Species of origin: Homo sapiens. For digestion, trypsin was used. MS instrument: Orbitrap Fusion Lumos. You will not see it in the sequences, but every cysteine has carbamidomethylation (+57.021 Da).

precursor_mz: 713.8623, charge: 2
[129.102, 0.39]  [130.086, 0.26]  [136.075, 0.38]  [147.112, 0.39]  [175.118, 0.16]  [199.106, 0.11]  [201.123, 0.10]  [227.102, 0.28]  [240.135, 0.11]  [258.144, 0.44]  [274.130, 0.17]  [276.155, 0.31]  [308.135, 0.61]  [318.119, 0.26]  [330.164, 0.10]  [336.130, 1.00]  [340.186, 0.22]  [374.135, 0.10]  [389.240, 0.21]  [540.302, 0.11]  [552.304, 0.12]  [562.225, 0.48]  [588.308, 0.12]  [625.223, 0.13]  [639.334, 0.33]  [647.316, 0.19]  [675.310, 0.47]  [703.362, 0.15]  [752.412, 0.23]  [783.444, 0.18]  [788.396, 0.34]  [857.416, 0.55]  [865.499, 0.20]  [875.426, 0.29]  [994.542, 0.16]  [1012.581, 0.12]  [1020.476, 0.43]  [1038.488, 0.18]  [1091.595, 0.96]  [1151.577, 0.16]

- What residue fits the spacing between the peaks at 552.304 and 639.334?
  Peak-to-peak difference 87.030; matches serine (S), residue mass 87.032.

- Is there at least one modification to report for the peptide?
  Yes, record cyclisation to pyroglutamate on the N-terminus.

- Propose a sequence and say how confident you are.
  (pyro)-QSHPEIISYLEK [99%]

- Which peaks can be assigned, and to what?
  y_1-H2O (129.102), y_1-NH3 (130.086), imm Y (136.075), y_1 (147.112), internal PE-CO (199.106), internal IS (201.123), internal PE (227.102), y_2-H2O (258.144), y_2 (276.155), a_3 (308.135), b_3-H2O (318.119), b_3 (336.130), internal PEI (340.186), y_3 (389.240), internal PEIIS (540.302), y_4 (552.304), b_5 (562.225), y_5 (639.334), a_6 (647.316), b_6 (675.310), internal PEIISY (703.362), y_6 (752.412), b_7 (788.396), b_8-H2O (857.416), y_7 (865.499), b_8 (875.426), y_8 (994.542), b_9-H2O (1020.476), b_9 (1038.488), y_9 (1091.595), b_10 (1151.577)

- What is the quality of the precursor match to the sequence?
  The theoretical value, m/z 713.8643, yields a relative error of -2.8 ppm.

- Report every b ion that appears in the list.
  b3, b5, b6, b7, b8, b9 and b10.

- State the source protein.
  LETM1 domain-containing protein 1 (LETMD1, Q6P1Q0), residues 189 to 200.